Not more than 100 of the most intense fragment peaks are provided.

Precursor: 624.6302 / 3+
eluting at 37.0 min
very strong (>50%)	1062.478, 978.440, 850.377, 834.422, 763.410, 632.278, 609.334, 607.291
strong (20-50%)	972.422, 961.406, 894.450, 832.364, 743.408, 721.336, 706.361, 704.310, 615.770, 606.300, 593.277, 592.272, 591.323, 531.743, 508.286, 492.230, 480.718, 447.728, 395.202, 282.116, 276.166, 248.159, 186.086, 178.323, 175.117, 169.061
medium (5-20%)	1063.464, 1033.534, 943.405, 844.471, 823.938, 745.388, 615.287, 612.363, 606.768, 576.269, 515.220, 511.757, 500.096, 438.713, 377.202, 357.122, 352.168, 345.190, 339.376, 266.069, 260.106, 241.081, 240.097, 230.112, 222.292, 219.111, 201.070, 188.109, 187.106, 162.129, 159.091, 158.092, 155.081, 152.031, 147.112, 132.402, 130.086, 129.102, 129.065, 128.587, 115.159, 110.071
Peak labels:
147.112	y1
248.159	y2
377.202	y3
492.230	y4
593.277	y5
721.336	y6
850.377	y7
978.440	y8
632.278	y11^2+
282.116	b3
395.202	b4
508.286	b5
609.334	b6
763.410	b8
894.450	b9
447.728	b9^2+
511.757	b10^2+
129.102	y1-18
130.086	y1-17
704.310	y6-17
352.168	y6-18^2+
832.364	y7-18
961.406	y8-17
480.718	y8-18^2+
591.323	b6-18
745.388	b8-18
155.081	int. PG
230.112	int. QT
260.106	int. MQ
110.071	immonium H
Candidate: SGHLLTPGMQEQTDETK
Certainty: confident
Other contenders: none close
Elemental formula: C77H126N22O30S; Calculated mass: 1870.8731 Da; Precursor error: -2.3 ppm; Share of listed intensity explained: 52%; Bond coverage: 13 of 16; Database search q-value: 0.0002; Residues the ladder does not order: S1-H3, P7-G8

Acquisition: The study covers Yarrowia lipolytica and Rhodotorula toruloides. Sample conditions: strain: IFO0880; material: cells; method: label-free data-dependent acquisition, Orbitrap Fusion Lumos. The protein sample was treated with trypsin for digestion. Fragmented by HCD.